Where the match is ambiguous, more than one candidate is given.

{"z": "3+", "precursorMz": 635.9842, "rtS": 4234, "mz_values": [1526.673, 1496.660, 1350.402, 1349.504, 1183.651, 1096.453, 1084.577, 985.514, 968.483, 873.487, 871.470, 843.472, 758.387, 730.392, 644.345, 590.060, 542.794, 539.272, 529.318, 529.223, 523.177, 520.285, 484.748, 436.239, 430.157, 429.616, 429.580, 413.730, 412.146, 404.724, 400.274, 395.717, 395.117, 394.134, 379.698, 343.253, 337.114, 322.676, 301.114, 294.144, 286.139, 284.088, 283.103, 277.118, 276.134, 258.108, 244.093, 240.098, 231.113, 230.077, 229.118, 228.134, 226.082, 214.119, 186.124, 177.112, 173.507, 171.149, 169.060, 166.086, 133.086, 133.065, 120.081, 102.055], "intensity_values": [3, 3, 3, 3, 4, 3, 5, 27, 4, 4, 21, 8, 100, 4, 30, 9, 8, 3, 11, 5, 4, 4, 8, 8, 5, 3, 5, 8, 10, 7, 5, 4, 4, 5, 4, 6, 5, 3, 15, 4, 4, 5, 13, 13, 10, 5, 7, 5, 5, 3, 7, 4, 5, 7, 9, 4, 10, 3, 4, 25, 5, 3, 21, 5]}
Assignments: 166.086 y1 +F, 294.144 y2 +Q, 343.253 b1 +(tmt)-L, 400.274 b2 +G, 529.318 b3 +E, 644.345 b4 +D, 758.387 b5 +N, 871.470 b6 +I, 985.514 b7 +N, 1084.577 b8 +V, 1183.651 b9 +V, 276.134 y2-H2O, 277.118 y2-NH3, 968.483 b7-NH3, 730.392 a5, 843.472 a6, 186.124 int. NV-CO, 214.119 int. NV, 226.082 int. NE-H2O, 228.134 int. NI, 229.118 int. VE, 230.077 int. DN, 240.098 int. EQ-H2O, 244.093 int. NE, 258.108 int. EQ, 283.103 int. EGN-H2O, 286.139 int. VEG, 301.114 int. EGN, 430.157 int. EGNE, 102.055 imm. E, 120.081 imm. F
Peptide: (tmt)-LGEDNINVVEGNEQF (prob. 0.99)
Modified residues: a TMT 6/10/11-plex tag on the N-terminus
Bonds covered: 11 of 14
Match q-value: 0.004
Organism: Bos taurus
Stretches of unproven order: E10-E13

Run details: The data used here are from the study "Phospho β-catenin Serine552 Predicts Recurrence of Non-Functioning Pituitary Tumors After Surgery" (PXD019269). The sample originates from Homo sapiens. Conditions of this sample: material: pituitary tumour tissue; clinical group: non-functioning pituitary tumour; extract: TiO2 phosphopeptide enrichment; tmt channels: non-invasive/non-recurrent (126), invasive (127, 129), recurrent (130); fraction: bRPLC fraction 9. The protease here was trypsin. Measured on LTQ Orbitrap (HCD).